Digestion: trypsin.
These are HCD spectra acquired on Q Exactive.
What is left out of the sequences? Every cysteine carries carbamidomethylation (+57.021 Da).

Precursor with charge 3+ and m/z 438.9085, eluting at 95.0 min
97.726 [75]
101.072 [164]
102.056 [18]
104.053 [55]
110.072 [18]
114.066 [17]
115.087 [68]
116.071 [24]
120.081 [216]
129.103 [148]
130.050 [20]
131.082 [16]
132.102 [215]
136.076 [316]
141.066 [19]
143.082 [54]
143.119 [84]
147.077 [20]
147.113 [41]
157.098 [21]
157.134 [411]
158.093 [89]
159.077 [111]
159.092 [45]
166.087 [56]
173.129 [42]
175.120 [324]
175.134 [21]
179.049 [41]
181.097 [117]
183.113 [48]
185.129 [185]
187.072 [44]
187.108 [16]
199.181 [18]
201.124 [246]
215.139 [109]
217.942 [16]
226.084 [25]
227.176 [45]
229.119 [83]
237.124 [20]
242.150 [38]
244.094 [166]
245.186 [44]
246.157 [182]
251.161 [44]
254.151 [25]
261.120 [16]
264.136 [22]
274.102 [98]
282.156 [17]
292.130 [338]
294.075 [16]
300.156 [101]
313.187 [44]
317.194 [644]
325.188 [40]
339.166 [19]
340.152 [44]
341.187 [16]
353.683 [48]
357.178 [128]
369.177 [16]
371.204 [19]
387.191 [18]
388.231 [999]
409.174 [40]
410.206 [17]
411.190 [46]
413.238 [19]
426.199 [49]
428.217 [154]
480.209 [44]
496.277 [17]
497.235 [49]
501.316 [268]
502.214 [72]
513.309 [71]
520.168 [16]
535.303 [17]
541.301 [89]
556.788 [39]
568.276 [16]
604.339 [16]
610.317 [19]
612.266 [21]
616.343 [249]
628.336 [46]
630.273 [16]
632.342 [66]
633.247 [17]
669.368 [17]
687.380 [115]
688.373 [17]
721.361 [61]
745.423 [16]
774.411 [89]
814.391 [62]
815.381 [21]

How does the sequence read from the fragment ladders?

Precursor m/z 438.9085 at 3+ works out to 1313.704 Da neutral mass.

y ions in order from the C-terminus, measured from water plus a proton (19.018):
y1 175.120: +156.102 = R
y2 246.157: +71.037 = A
y3 317.194: +71.037 = A
y4 388.231: +71.037 = A
y5 501.316: +113.085 = L/I
y6 616.343: +115.027 = D
y7 687.380: +71.037 = A
y8 774.411: +87.031 = S
Going from the last y ion to the whole peptide (MH+): 540.30 = a gap, left open

b ladder from the N-terminus, baseline proton = 1.007:
b2 185.129: +184.122 = perhaps A + L/I (order unknown)
b3 313.187: +128.058 = Q
b4 428.217: +115.030 = D
b5 541.301: +113.084 = L/I
b6 628.336: +87.035 = S
b8 814.391: +186.055 = perhaps A + D, or E + G (order unknown)

Putting the steps together: [184.122]QDLSADLAAAR. This is not a full sequence. Each L may be isoleucine.

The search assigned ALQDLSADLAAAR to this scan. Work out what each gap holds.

- AL: calculated 184.121, observed 184.122
The peptide's calculated mass is 1313.694 Da.

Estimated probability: 99%
Fragment matches:
y4	388.231
y3	317.194
a2	157.134
y1	175.120
y5	501.316
y6	616.343
internal LS	201.124
b2	185.129
y2	246.157
internal QD	244.094
Imm-Q	101.072
b4	428.217
internal LQD	357.178
y7	687.380
internal SA	159.077
internal ADL	300.156
internal SAD	274.102
b5	541.301
y1-NH3	158.093
y8	774.411
internal DL	229.119
internal AA-CO	115.087
b8	814.391
internal AA	143.082
internal LS-H2O	183.113
b6	628.336
b4-NH3	411.190
b3	313.187
y5^2+	251.161
internal AD	187.072
internal LS-CO	173.129
y11-H2O^2+	556.788
internal LQ	242.150
internal SA-H2O	141.066
y4-NH3	371.204
b6-H2O	610.317
internal DLSA	387.191
b4-H2O	410.206
y7-H2O	669.368
internal SA-CO	131.082